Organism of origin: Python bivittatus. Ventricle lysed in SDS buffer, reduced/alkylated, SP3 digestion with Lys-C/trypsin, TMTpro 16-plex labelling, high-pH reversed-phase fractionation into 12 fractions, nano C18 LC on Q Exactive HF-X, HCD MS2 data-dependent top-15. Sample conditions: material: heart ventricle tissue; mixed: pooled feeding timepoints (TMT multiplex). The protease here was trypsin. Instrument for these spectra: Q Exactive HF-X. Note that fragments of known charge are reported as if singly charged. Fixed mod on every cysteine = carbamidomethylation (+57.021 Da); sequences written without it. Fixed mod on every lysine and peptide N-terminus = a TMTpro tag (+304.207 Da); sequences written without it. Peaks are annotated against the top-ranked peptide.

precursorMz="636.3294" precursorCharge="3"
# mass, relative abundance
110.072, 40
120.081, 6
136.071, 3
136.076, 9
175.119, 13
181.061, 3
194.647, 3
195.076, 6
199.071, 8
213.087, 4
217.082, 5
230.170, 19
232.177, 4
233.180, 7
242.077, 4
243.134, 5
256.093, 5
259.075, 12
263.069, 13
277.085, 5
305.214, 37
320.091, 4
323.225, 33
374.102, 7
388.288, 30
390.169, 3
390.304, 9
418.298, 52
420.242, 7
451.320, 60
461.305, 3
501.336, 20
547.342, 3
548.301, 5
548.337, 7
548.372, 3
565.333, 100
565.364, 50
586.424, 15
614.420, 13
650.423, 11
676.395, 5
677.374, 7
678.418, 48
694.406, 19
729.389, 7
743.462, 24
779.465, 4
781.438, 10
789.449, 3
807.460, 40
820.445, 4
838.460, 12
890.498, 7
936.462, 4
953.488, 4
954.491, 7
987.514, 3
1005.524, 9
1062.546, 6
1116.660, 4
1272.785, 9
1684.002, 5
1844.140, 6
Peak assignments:
451.32 → y1+ +K
565.36 → y2+ +N
694.41 → y3+ +E
781.44 → y4+ +S
838.46 → y5+ +G
953.49 → y6+ +D
418.30 → b1+ +L
565.33 → b2+ +M[+15.9949]
678.42 → b3+ +I
807.46 → b4+ +E
954.49 → b5+ +M[+15.9949]
548.34 → y2-NH3+
676.40 → y3-H2O+
677.37 → y3-NH3+
820.45 → y5-H2O+
936.46 → y6-NH3+
501.34 → b2-CH4SO+
614.42 → b3-CH4SO+
743.46 → b4-CH4SO+
789.45 → b4-H2O+
890.50 → b5-CH4SO+
1005.52 → b6-CH4SO+
1062.55 → b7-CH4SO+
390.30 → a1+
650.42 → a3+
779.47 → a4+
199.07 → int(SE-H2O)
217.08 → int(SE)
243.13 → int(IE)
259.08 → int(EM[+15.9949]-H2O)
263.07 → int(M[+15.9949]D)
277.09 → int(EM[+15.9949])
320.09 → int(M[+15.9949]DG)
390.17 → int(M[+15.9949]IE)
305.21 → tag ion
Proposed peptides: {"LM[+15.9949]IEM[+15.9949]DGSENK": 0.99}
Modifications: oxidation on M2 and oxidation on M5
Calculated monoisotopic mass: 1905.9673 Da
Precursor error: -0.5 ppm
Bond coverage: 10 of 10
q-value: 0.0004